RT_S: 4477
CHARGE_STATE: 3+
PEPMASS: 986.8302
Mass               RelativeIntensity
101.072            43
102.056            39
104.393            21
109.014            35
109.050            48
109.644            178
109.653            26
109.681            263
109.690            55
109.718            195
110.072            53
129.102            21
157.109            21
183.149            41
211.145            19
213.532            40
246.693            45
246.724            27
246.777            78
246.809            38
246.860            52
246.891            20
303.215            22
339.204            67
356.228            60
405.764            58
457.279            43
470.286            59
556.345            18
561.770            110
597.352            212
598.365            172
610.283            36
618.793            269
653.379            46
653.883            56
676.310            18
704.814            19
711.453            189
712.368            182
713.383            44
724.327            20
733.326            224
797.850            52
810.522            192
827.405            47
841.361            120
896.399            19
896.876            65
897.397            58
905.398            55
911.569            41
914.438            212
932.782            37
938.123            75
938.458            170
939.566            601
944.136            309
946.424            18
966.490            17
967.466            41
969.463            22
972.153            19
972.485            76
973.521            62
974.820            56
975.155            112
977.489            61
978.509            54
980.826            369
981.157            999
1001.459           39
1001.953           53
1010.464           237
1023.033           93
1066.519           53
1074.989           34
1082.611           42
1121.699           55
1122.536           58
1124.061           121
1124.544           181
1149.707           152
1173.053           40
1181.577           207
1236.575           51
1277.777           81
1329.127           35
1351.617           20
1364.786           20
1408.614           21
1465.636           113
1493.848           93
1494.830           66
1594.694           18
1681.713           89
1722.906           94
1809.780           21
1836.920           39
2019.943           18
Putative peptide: RTVAGIIVEPIQSEGGDNHASDDFFRK
Estimated confidence: 99%
Could also be: n/a
Modified residues: none; Elemental formula: C128H200N38O43; Calculated mass: 2957.4631 Da; Share of listed intensity explained: 71%; Cleavages seen: 17 of 26; Protein's organism: Mus musculus
Ion assignments:
  101.072 imm. Q
  102.056 imm. E
  110.072 imm. H
  129.102 y1-H2O
  183.149 internal PI-CO
  211.145 internal PI
  303.215 y2
  339.204 internal PIQ
  356.228 b7++
  405.764 b8++
  470.286 b9++
  561.770 y9++
  597.352 y4
  598.365 b6
  610.283 y10-NH3++
  618.793 y10++
  676.310 y11++
  704.814 y12++
  711.453 b7
  712.368 y5
  724.327 y13-H2O++
  733.326 y13++
  797.850 y14++
  810.522 b8
  827.405 y6
  841.361 y15++
  896.399 y16-H2O++
  896.876 y16-NH3++
  897.397 y7-NH3
  905.398 y16++
  911.569 a9
  914.438 y7
  939.566 b9
  967.466 y8-H2O
  978.509 b19-H2O++
  980.826 precursor-H2O+++
  981.157 precursor-NH3+++
  1001.459 y18-H2O++
  1001.953 y18-NH3++
  1010.464 y18++
  1023.033 b20++
  1066.519 b21++
  1074.989 y19++
  1121.699 a11
  1122.536 y9
  1124.061 b22++
  1149.707 b11
  1173.053 b23-NH3++
  1181.577 b23++
  1236.575 y10
  1277.777 b12
  1351.617 y11
  1364.786 b13
  1408.614 y12
  1465.636 y13
  1493.848 b14
  1594.694 y14
  1681.713 y15
  1722.906 b17
  1809.780 y16
  1836.920 b18
  2019.943 y18

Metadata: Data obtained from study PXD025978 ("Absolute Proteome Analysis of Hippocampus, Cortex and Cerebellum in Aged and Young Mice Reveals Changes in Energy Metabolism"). This one is from Mus musculus. Conditions of this sample: strain: C57BL/10J; extract: SDS lysate, MED FASP LysC and trypsin digest. Cleaved with trypsin. The instrument was Q Exactive HF, and the fragmentation method was HCD.